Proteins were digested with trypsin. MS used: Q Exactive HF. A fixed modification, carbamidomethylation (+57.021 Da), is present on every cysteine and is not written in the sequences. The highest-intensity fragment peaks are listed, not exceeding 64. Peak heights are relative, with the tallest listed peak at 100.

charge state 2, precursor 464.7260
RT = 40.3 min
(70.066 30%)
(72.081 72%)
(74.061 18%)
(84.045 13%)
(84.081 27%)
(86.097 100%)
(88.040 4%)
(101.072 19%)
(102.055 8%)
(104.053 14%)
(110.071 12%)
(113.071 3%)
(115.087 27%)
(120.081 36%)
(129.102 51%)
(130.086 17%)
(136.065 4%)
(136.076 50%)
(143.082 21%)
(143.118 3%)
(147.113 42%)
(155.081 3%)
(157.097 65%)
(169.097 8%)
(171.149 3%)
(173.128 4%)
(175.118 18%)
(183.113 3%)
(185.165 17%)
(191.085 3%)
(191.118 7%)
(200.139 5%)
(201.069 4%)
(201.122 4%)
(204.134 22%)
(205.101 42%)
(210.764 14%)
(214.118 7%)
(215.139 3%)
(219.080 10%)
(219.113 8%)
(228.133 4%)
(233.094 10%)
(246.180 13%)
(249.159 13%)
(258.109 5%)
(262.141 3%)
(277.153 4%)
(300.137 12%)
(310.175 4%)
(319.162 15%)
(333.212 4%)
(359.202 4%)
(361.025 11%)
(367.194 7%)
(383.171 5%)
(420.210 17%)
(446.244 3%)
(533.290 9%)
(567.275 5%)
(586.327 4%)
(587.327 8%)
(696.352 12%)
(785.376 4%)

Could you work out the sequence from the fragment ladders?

Since the precursor at m/z 464.7260 has charge 2+, its neutral mass is 927.437 Da.

We read the y series from the C-terminus, starting from water plus a proton (19.018):
y1 147.113: +128.095 = K
y2 204.134: +57.021 = G
y3 319.162: +115.028 = D
y4 420.210: +101.048 = T
y5 533.290: +113.080 = L/I
y6 696.352: +163.062 = Y
MH+ - last y ion: 232.09 = a gap that may be M + T (this step gives no order)

Together the steps give [232.09 Da]YLTDGK, with each open stretch written as its mass. L = Leu or Ile.

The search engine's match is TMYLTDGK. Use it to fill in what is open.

232.09 = TM (calculated 232.088)
The whole peptide comes to 927.437 Da, against 927.437 measured.

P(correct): 0.99
Peak assignments:
| m/z | ion |
|---|---|
| 86.097 | Imm-L/I |
| 129.102 | y1-H2O |
| 136.076 | Imm-Y |
| 147.113 | y1 |
| 205.101 | a2 |
| 84.081 | Imm-K-NH3 |
| 204.134 | y2 |
| 74.061 | a1 |
| 130.086 | y1-NH3 |
| 420.210 | y4 |
| 319.162 | y3 |
| 104.053 | Imm-M |
| 696.352 | y6 |
| 233.094 | b2 |
| 533.290 | y5 |
| 88.040 | Imm-D |